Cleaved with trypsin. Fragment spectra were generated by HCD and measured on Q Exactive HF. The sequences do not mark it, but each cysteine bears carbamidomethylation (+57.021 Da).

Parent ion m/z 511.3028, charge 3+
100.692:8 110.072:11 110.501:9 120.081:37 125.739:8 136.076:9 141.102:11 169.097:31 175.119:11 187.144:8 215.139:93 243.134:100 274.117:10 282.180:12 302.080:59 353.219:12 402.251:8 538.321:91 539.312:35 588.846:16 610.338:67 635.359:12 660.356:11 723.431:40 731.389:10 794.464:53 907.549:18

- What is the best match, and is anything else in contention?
  IELTPALAIAHVQR [very strong, 99%]

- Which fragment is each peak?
  110.072 [immonium H] | 141.102 [int PA-CO] | 169.097 [int PA] | 175.119 [y1] | 215.139 [a2] | 243.134 [b2] | 282.180 [int PAL] | 353.219 [int PALA] | 402.251 [y3] | 538.321 [y10(2+)] | 539.312 [y4] | 588.846 [y11(2+)] | 610.338 [y5] | 723.431 [y6] | 794.464 [y7] | 907.549 [y8]